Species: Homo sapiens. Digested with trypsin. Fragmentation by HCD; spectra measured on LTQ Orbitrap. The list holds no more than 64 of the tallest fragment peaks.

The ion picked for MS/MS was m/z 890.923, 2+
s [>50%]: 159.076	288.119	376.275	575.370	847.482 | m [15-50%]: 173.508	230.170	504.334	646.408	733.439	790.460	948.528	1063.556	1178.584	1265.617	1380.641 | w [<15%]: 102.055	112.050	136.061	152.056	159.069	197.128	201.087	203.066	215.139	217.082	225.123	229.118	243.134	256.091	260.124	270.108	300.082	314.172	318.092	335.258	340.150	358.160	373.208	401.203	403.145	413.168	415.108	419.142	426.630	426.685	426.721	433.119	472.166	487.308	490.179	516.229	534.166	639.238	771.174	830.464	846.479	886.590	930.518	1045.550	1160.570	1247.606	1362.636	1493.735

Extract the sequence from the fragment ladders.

The precursor's neutral mass is 1779.831 Da, given m/z 890.923 and charge 2+.

y ladder as read from the C-terminus, with water plus a proton (19.018) as the base:
y1 376.275: +357.257 = K(+229.16)
y2 504.334: +128.059 = Q
y3 575.370: +71.036 = A
y4 646.408: +71.038 = A
y5 733.439: +87.031 = S
y6 790.460: +57.021 = G
y7 847.482: +57.022 = G
y8 948.528: +101.046 = T
y9 1063.556: +115.028 = D
y10 1178.584: +115.028 = D
y11 1265.617: +87.033 = S
y12 1380.641: +115.024 = D
y13 1493.735: +113.094 = L/I
Whole peptide (MH+) minus the last y ion: 287.10 = a gap, left open

b ladder as read from the N-terminus, with a proton (1.007) as the base:
b2 159.076: +158.069 = a gap that could be A + S, or G + T
b3 288.119: +129.043 = E
b4 401.203: +113.084 = L/I
b5 516.229: +115.026 = D

What the steps support is (158.069 Da)ELDSDDTGGSAAQK[+229.1629]; they leave the rest open. Mass does not tell L from I, so L stands for either.

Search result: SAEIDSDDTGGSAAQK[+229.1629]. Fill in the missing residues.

Gap 158.069 -> SA (158.069)
Peptide mass: 1779.833 Da (calculated).

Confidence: 0.99
What each peak is: 288.12 b(3) | 847.48 y(7) | 159.08 b(2) | 575.37 y(3) | 376.28 y(1) | 948.53 y(8) | 504.33 y(2) | 646.41 y(4) | 1380.64 y(12) | 790.46 y(6) | 1265.62 y(11) | 1063.56 y(9) | 733.44 y(5) | 1178.58 y(10) | 230.17 tag ion | 401.20 b(4) | 340.15 internal-EID-H2O | 102.06 immonium E | 201.09 internal-AE | 215.14 internal-EI-CO | 229.12 internal-ID | 1362.64 y(12)-H2O | 373.21 a(4) | 487.31 y(2)-NH3 | 318.09 internal-DSD | 225.12 internal-EI-H2O | 243.13 internal-EI | 203.07 internal-DS | 433.12 internal-DSDD | 1247.61 y(11)-H2O | 1045.55 y(9)-H2O | 260.12 a(3) | 358.16 internal-EID | 270.11 b(3)-H2O | 930.52 y(8)-H2O | 300.08 internal-DSD-H2O | 217.08 internal-DT | 419.14 internal-SDDT | 516.23 b(5) | 1160.57 y(10)-H2O | 1493.74 y(13) | 314.17 internal-AEI